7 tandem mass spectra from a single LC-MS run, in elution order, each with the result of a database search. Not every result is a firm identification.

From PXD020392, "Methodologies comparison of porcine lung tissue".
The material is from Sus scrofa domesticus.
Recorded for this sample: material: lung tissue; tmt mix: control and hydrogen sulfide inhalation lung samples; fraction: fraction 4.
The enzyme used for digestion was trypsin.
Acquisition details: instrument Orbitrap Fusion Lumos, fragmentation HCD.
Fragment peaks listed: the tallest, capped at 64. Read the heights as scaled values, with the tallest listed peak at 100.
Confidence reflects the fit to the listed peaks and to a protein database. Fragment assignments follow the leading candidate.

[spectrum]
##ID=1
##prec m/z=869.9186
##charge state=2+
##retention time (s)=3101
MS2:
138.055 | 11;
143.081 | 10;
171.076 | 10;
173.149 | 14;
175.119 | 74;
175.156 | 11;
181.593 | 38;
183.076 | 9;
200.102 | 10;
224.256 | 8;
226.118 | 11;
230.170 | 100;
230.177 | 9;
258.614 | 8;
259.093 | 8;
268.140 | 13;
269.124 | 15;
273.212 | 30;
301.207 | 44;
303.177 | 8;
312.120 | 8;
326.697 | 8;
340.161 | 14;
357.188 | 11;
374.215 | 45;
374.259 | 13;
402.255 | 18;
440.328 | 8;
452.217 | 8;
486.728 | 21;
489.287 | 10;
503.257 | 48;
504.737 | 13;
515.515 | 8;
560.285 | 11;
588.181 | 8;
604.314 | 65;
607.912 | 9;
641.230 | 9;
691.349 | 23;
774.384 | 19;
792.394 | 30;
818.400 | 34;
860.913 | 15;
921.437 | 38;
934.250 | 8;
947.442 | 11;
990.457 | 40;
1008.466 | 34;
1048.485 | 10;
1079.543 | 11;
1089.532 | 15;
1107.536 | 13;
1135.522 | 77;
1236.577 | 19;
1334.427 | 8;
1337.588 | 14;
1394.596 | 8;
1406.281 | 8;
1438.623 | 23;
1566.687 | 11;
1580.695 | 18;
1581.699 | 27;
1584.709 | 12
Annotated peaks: 175.12 is y1, 303.18 is y2, 374.22 is y3, 503.26 is y4, 818.40 is y7, 947.44 is y8, 1048.49 is y9, 1135.52 is y10, 1337.59 is y12, 1438.62 is y13, 301.21 is b1, 402.26 is b2, 489.29 is b3, 604.31 is b4, 691.35 is b5, 792.39 is b6, 921.44 is b7, 1008.47 is b8, 1107.54 is b9, 1236.58 is b10, 357.19 is y3-17, 774.38 is b6-18, 990.46 is b8-18, 1089.53 is b9-18, 273.21 is a1, 374.26 is a2, 1079.54 is a9, 860.91 is p-18^2+, 200.10 is AQ internal, 259.09 is EE internal, 230.17 is whole tag
Leading candidate: (tmt)-ATSDSTESVEEAQR, probability 99%
Precursor error: +0.4 ppm; Intensity explained: 70%

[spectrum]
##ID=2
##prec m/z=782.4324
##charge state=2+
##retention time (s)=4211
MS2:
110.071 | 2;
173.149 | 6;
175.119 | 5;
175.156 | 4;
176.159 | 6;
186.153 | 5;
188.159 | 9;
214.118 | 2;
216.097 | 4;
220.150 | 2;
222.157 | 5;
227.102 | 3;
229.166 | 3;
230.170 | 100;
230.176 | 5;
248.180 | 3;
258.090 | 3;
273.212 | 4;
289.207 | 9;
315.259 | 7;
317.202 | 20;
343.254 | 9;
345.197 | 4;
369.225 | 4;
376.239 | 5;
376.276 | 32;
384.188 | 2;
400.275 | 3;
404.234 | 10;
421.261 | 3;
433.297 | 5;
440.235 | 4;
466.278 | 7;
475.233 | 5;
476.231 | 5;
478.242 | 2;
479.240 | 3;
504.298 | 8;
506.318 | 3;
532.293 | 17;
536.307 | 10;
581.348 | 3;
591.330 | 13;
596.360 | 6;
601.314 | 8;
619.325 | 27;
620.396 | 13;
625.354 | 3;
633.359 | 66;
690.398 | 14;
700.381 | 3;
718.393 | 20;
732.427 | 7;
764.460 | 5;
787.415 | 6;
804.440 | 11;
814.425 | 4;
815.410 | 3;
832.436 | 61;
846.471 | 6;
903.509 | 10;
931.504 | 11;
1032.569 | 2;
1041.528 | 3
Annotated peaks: 376.28 is y1, 536.31 is y2, 633.36 is y3, 732.43 is y4, 846.47 is y5, 1032.57 is y7, 317.20 is b1, 404.23 is b2, 532.29 is b3, 619.33 is b4, 718.39 is b5, 832.44 is b6, 931.50 is b7, 601.31 is b4-18, 700.38 is b5-18, 814.43 is b6-18, 815.41 is b6-17, 289.21 is a1, 376.24 is a2, 504.30 is a3, 591.33 is a4, 690.40 is a5, 804.44 is a6, 903.51 is a7, 214.12 is VN internal, 216.10 is SQ internal, 258.09 is PC(cam) internal, 230.17 is whole tag
Leading candidate: (tmt)-SSQSVNVPC(cam)K(tmt), probability 99%
Precursor error: +0.7 ppm; Intensity explained: 74%

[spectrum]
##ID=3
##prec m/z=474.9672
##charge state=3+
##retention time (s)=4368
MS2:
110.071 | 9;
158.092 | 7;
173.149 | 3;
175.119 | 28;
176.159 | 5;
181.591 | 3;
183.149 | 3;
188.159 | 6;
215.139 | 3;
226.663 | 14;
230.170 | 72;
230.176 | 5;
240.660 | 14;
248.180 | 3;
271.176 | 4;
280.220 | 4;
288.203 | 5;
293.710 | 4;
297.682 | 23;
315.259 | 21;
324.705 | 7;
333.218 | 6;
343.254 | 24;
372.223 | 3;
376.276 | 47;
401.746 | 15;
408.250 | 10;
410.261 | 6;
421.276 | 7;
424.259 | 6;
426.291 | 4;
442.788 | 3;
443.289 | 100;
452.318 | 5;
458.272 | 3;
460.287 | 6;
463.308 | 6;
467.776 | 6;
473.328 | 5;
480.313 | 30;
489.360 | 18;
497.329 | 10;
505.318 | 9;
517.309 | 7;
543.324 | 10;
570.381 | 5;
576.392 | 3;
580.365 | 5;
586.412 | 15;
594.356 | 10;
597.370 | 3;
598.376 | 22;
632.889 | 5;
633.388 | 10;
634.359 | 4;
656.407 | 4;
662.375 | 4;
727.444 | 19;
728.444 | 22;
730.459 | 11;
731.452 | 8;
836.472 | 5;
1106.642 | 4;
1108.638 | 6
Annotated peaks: 376.28 is y1, 489.36 is y2, 586.41 is y3, 293.71 is y3^2+, 730.46 is y5, 343.25 is b1, 480.31 is b2, 240.66 is b2^2+, 594.36 is b3, 297.68 is b3^2+, 315.26 is a1, 452.32 is a2, 110.07 is immonium H, 230.17 is whole tag
Leading candidate: (tmt)-IHNVGSPLK(tmt), probability 99%
Precursor error: +2.6 ppm; Intensity explained: 40%

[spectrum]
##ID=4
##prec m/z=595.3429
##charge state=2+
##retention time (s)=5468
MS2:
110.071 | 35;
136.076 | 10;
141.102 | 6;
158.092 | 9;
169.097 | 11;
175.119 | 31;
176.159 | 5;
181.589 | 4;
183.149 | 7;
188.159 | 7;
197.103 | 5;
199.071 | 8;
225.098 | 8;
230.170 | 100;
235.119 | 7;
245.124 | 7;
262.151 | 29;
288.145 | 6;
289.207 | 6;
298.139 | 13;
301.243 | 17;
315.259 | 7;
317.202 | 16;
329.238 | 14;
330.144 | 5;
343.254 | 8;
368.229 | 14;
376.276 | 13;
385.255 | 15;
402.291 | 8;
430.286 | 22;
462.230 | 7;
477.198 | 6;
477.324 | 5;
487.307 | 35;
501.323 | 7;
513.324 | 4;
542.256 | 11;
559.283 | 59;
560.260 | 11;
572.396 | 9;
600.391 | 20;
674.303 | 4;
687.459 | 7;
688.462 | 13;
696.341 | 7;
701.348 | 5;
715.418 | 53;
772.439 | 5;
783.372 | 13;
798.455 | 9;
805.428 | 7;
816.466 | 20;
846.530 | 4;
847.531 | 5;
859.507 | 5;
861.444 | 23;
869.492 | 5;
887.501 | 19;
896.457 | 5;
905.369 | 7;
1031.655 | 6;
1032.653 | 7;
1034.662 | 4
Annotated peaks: 175.12 is y1, 385.26 is y3, 861.44 is y7, 329.24 is b1, 513.32 is b3, 805.43 is b5, 158.09 is y1-17, 368.23 is y3-17, 301.24 is a1, 136.08 is immonium Y, 230.17 is whole tag
Leading candidate: (tmt)-VPSYEPLR, probability 80%
Another precursor seems to contribute: (tmt)-SIGLDTALSHPAESR (3+), giving 262.15 is y2, 430.29 is b2, 462.23 is y4, 487.31 is b3, 559.28 is y5, 600.39 is b4, 696.34 is y6, 715.42 is b5, 783.37 is y7, 816.47 is b6, 887.50 is b7, 896.46 is y8

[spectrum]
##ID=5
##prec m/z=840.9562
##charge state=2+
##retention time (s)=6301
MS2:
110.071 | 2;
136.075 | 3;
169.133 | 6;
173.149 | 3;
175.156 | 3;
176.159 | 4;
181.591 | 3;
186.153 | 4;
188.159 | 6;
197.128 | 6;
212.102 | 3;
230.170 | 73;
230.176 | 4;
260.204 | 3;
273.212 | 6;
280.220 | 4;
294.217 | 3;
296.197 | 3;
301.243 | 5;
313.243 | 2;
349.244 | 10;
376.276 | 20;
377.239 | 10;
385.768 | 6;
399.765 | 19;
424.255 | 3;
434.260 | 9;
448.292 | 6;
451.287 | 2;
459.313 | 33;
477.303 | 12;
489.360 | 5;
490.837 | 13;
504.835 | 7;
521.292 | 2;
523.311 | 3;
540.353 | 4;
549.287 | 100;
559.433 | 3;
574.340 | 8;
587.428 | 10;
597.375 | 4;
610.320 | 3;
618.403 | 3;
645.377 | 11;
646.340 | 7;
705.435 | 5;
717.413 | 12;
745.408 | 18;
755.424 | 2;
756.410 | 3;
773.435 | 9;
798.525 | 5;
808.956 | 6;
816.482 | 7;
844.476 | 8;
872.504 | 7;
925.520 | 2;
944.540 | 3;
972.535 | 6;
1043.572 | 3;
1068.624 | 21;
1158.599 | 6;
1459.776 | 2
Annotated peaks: 376.28 is y1, 523.31 is y2, 377.24 is b1, 434.26 is b2, 549.29 is b3, 646.34 is b4, 745.41 is b5, 844.48 is b6, 972.54 is b7, 1043.57 is b8, 1158.60 is b9, 459.31 is y2-64, 574.34 is y3-64, 645.38 is y4-64, 773.44 is y5-64, 872.50 is y6-64, 1068.62 is y8-64, 349.24 is a1, 521.29 is a3, 717.41 is a5, 816.48 is a6, 944.54 is a7, 808.96 is p-64^2+, 296.20 is PVV internal, 424.26 is PVVQ internal, 610.32 is PVVQAD internal, 230.17 is whole tag
Leading candidate: (tmt)-FGDPVVQADM(ox)K(tmt), probability 99%
Precursor error: +1.2 ppm; Intensity explained: 69%
Another precursor seems to contribute: (tmt)-K(tmt)PNPLANTNTSGYSELK(tmt) (3+), giving 489.36 is y2, 618.40 is y3, 705.44 is y4, 798.53 is b3, 925.52 is y6

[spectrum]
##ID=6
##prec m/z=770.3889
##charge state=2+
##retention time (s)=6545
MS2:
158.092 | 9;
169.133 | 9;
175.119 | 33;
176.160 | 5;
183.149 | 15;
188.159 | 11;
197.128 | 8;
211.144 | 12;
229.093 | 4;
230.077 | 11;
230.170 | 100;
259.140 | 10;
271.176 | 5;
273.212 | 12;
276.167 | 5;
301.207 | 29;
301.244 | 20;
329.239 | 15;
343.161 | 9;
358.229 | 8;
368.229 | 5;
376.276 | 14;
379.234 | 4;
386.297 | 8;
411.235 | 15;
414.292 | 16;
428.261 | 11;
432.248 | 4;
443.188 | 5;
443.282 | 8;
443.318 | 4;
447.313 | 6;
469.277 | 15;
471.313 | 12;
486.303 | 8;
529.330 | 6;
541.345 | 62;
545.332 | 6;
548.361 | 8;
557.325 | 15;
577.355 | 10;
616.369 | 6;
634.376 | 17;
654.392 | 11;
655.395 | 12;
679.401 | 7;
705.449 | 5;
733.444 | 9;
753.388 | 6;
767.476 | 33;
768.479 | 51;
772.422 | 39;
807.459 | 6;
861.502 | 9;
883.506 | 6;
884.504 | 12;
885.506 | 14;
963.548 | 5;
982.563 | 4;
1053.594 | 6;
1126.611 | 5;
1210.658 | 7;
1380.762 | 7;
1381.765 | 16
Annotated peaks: 175.12 is y1, 432.25 is b2, 545.33 is b3, 616.37 is b4, 158.09 is y1-17, 230.17 is whole tag
Leading candidate: (tmt)-MALAFSEQEER, probability 90%
Precursor error: +2.0 ppm; Intensity explained: 18%
Another precursor seems to contribute: (tmt)-VNNVDLPAPITR (2+), giving 276.17 is y2, 443.28 is b2, 486.30 is y4, 557.33 is b3, 654.39 is y6, 767.48 is y7, 884.50 is b6

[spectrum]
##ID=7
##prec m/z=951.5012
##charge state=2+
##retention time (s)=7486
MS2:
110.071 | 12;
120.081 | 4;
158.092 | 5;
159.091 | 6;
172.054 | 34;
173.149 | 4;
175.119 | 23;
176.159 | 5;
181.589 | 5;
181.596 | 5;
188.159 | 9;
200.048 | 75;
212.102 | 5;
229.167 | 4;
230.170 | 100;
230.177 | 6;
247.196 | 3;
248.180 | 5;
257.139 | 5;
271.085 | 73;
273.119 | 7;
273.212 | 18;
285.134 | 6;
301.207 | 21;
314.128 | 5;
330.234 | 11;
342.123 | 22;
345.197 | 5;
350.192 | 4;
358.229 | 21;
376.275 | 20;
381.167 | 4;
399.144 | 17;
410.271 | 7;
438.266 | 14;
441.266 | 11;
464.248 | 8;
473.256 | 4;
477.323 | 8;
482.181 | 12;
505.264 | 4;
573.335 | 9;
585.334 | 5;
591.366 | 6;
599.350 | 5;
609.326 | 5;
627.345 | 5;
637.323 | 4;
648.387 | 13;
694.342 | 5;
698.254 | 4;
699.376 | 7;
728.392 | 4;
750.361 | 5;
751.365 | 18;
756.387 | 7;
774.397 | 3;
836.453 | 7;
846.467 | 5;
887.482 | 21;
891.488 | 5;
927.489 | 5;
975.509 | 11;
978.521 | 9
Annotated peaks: 175.12 is y1, 846.47 is y8, 975.51 is y9, 301.21 is b1, 438.27 is b2, 585.33 is b3, 699.38 is b4, 927.49 is b6, 158.09 is y1-17, 273.12 is y2-17, 273.21 is a1, 410.27 is a2, 110.07 is immonium H, 120.08 is immonium F, 230.17 is whole tag
Leading candidate: (tmt)-AHFNLDESGVLSLDR, probability 99%
Precursor error: +1.7 ppm; Intensity explained: 31%